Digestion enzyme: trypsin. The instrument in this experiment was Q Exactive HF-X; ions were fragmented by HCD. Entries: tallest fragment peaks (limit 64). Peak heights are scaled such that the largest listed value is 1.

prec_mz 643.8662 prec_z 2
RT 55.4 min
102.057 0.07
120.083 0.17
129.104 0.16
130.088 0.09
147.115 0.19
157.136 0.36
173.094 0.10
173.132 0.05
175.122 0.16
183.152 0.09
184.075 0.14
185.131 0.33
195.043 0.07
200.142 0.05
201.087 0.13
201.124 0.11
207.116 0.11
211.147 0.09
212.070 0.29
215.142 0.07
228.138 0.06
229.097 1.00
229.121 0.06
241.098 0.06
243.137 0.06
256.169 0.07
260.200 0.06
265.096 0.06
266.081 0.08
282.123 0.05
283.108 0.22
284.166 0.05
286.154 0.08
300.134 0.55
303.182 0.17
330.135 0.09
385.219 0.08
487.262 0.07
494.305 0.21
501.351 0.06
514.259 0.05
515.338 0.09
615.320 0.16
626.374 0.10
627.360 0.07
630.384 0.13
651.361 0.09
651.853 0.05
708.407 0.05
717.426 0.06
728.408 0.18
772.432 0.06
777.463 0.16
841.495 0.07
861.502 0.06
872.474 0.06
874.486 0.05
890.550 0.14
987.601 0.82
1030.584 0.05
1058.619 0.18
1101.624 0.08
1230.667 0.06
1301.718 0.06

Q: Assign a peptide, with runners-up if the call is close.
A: NNAPLFEQIIK [99%]

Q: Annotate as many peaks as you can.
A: 102.06 = imm(E); 120.08 = imm(F); 129.10 = y1-H2O; 130.09 = y1-NH3; 147.12 = y1; 183.15 = PL-CO internal; 211.15 = PL internal; 212.07 = b2-NH3; 229.10 = b2; 260.20 = y2; 282.12 = b3-H2O; 283.11 = b3-NH3; 300.13 = b3; 487.26 = PLFE internal; 494.31 = y8 2+; 501.35 = y4; 615.32 = PLFEQ internal; 728.41 = PLFEQI internal; 777.46 = y6; 890.55 = y7; 987.60 = y8

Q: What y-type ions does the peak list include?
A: y1, y2, y4, y6, y7 and y8.

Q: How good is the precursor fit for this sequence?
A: Error in ppm: +11.5 (calculated m/z 643.8588).